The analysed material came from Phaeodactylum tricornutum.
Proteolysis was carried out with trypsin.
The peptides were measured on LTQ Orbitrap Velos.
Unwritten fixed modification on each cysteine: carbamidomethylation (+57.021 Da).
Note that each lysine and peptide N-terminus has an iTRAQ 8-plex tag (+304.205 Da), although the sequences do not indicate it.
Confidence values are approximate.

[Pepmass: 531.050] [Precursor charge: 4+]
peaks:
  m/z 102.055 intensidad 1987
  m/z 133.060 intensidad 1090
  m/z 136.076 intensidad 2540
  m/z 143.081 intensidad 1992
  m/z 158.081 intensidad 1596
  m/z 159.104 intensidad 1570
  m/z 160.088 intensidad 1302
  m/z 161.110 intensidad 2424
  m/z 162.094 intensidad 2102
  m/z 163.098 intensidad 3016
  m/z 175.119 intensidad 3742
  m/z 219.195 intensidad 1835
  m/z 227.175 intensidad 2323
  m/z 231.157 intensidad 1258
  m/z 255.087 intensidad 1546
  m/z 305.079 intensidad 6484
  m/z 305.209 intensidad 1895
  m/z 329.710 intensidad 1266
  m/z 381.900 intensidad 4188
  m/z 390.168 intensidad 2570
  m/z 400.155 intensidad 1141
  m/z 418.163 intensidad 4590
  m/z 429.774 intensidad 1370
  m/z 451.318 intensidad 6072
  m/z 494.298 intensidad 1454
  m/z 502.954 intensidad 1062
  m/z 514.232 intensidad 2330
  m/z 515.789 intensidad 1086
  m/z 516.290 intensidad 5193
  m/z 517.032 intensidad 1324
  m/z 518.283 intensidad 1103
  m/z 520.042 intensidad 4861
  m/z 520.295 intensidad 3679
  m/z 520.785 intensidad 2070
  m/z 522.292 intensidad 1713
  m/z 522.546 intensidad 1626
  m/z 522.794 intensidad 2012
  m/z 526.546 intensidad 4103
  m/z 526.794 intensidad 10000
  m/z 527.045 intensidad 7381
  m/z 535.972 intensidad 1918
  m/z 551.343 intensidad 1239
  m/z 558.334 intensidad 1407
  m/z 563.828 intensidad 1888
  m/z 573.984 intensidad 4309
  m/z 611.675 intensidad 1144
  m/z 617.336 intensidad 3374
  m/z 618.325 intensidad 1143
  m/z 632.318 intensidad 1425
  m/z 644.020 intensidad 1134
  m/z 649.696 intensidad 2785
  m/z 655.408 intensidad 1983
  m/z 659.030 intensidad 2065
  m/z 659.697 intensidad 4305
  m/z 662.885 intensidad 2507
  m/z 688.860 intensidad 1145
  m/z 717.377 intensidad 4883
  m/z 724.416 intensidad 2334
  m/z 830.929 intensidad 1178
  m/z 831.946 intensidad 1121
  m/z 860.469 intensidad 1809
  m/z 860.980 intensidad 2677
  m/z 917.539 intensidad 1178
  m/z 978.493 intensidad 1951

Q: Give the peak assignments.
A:
| m/z | ion |
|---|---|
| 175.119 | y1 +R |
| 516.290 | y4 +NLN |
| 617.336 | y5 +T |
| 978.493 | y8 +PTY |
| 632.318 | y10++ +ER |
| 688.860 | y11++ +I |
| 717.377 | y12++ +G |
| 830.929 | y14++ +NL |
| 231.157 | b1++ +R |
| 429.774 | b5++ |
| 494.298 | b6++ +E |
| 381.900 | b7+++ +R |
| 535.972 | b11+++ |
| 860.469 | b12++ +N |
| 573.984 | b12+++ |
| 611.675 | b13+++ +L |
| 649.696 | b14+++ +N |
| 558.334 | b2-NH3 |
| 563.828 | b7-NH3++ |
| 662.885 | b9-NH3++ |
| 526.546 | precursor-H2O++++ |
| 526.794 | precursor-NH3++++ |
| 102.055 | E immonium |
| 136.076 | Y immonium |
| 305.209 | tag ion |
| 527.045 | precursor-NH3++++ isotope |

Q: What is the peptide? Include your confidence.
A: RNLGIERPTYTNLNR
How sure: confident, 99%

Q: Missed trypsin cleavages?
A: missed=1; after R1.

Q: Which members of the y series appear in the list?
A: y1, y4, y5, y8, y10, y11, y12 and y14.